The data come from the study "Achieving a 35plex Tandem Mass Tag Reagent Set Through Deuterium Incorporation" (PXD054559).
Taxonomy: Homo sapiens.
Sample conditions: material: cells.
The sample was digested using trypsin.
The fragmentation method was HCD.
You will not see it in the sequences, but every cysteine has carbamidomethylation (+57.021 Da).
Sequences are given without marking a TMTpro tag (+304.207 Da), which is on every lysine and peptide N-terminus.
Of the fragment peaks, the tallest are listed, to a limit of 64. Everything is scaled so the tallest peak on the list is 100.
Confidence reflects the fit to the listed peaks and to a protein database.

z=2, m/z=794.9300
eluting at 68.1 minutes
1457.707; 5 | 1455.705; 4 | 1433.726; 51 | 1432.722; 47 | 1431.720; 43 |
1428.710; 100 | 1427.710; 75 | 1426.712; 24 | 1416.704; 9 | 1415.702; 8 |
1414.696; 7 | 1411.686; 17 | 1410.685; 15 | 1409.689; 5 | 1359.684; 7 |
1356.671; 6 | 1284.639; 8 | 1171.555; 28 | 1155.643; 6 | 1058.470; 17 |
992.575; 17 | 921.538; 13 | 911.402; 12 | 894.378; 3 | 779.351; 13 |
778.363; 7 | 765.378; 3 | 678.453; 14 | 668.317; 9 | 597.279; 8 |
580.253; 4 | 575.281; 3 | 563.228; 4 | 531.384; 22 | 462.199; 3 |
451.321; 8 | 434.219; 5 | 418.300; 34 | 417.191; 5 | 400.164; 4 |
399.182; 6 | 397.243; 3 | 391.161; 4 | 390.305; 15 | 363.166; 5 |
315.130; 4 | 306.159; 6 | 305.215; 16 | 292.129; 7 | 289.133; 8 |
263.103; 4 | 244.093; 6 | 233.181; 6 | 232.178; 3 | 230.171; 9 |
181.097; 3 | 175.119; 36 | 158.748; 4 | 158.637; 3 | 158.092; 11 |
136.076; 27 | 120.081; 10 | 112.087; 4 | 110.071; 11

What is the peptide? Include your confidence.
LLFDQAYQMR [very high]

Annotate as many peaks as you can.
175.119,y1
306.159,y2
434.219,y3
597.279,y4
668.317,y5
911.402,y7
1058.470,y8
1171.555,y9
418.300,b1
531.384,b2
678.453,b3
921.538,b5
992.575,b6
1155.643,b7
158.092,y1-NH3
289.133,y2-NH3
417.191,y3-NH3
580.253,y4-NH3
779.351,y6-NH3
894.378,y7-NH3
390.305,a1
315.130,int(DQA)
363.166,int(QAY)
391.161,int(FDQ)
462.199,int(FDQA)
112.087,immonium R-NH3
120.081,immonium F
136.076,immonium Y
305.215,cleaved tag

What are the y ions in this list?
y1, y2, y3, y4, y5, y7, y8 and y9.

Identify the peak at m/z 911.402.
m/z 911.402 = y7; the last 7 residues (DQAYQMR), charge 1+.